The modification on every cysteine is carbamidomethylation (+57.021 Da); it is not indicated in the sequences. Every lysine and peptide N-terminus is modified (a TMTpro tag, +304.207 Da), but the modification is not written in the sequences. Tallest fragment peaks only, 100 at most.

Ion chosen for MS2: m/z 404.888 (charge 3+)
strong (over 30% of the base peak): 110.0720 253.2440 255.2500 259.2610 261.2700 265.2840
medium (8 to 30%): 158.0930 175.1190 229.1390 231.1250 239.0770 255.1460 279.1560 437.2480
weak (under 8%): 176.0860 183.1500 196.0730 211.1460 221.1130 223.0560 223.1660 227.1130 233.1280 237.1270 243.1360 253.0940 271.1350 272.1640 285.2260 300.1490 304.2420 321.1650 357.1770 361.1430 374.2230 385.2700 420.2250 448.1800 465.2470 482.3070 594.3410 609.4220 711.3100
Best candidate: CHEPLPR
Certainty: 90%
Modifications: only the fixed ones
Elemental formula: C46[13C]7H86N14[15N]2O14S
Calculated mass: 1211.6406 Da
Matched intensity: 31%
Bonds covered: 3 of 6
Observed mass: 1211.642 Da
Order not fixed by the main ion series: H2-E3, P4-P6
Marked peaks: H immonium (110.0720); y1-NH3 (158.0930); y1 (175.1190); y2-NH3 (255.1460); b3-H2O(2+) (357.1770); a1 (437.2480); b1 (465.2470); y4 (482.3070)

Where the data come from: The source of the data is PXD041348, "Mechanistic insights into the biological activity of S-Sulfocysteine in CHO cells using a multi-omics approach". The biological material was derived from Cricetulus griseus. The proteins had been digested by trypsin. Note that the instrument was timsTOF Pro.